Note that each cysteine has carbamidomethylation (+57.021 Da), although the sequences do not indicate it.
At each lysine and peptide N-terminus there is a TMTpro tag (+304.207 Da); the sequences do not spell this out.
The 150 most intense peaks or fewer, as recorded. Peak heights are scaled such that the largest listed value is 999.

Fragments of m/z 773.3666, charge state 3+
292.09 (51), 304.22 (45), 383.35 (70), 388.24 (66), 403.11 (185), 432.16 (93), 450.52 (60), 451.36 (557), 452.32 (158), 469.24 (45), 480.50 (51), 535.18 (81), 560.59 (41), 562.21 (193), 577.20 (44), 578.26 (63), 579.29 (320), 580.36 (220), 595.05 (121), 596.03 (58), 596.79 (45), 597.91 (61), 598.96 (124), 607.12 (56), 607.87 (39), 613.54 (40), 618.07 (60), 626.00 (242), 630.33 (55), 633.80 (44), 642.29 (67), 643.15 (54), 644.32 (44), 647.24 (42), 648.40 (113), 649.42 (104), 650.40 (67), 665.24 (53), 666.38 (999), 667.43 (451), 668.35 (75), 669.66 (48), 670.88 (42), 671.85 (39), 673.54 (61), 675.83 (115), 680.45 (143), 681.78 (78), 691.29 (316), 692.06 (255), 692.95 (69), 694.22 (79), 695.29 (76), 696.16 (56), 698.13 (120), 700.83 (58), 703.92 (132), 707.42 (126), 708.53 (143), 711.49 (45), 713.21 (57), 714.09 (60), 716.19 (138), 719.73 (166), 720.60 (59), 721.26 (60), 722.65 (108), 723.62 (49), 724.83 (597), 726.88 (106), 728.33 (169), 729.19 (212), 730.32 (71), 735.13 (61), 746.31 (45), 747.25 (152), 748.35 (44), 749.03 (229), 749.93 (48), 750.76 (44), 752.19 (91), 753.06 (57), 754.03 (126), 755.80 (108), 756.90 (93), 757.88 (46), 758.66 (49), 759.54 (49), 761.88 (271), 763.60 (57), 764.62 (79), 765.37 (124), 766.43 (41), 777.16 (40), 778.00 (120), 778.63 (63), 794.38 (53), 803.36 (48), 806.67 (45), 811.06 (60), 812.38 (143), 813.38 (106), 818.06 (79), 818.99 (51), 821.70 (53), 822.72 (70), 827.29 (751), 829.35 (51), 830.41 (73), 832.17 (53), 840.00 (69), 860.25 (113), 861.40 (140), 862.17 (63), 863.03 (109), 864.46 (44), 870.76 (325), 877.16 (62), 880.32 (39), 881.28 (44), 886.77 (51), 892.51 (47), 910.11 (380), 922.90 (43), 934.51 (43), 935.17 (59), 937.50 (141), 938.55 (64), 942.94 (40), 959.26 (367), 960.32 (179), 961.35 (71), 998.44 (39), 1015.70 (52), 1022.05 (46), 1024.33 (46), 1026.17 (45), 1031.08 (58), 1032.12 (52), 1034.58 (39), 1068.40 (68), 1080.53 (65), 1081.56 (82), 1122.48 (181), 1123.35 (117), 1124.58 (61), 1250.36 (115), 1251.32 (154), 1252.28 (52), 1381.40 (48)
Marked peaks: 666.38: y3 | 827.29: b12++ | 451.36: y1 | 667.43: y3 isotope | 959.26: b6 | 870.76: b13++ | 579.29: y2 | 691.29: b9++ | 626.00: b8++ | 562.21: b7++ or y2-NH3 | 1122.48: b7 | 960.32: b6 isotope | 728.33: b11-H3PO4++ | 719.73: b10++ | 452.32: y1 isotope | 680.45: y9++ | 937.50: y6 | 861.40: b6-H3PO4 or b13-H2O++ | 765.37: y4 | 598.96: y8++ | 778.00: b12-H3PO4++ | 1123.35: b7 isotope | 1250.36: b8 | 860.25: b5 | 648.40: y3-H2O | 535.18: y7++ | 938.55: y6 isotope | 766.43: y4 isotope
Putative peptide: SGDS[Phospho]EVYQMGDVSQK - 55%; S[Phospho]GDSEVYQMGDVSQK - 40%
Same sequence; the site is what is uncertain.
From protein: Single-stranded DNA-binding protein, mitochondrial (Ssbp1, Q9CYR0)
Species: Mus musculus

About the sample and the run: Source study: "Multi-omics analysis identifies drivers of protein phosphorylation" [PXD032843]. The sample is from Mus musculus. Experimental condition: strain: Collaborative Cross strains (mixed in multiplex); material: kidney; treatment: fasted 6 hours; extract: Fe-NTA phosphopeptide enrichment; multiplexed samples: male and female mice of 58 Collaborative Cross strains plus pooled reference. The protease here was trypsin. Fragmentation method: CID. Fragment m/z values are accurate only to about 0.5.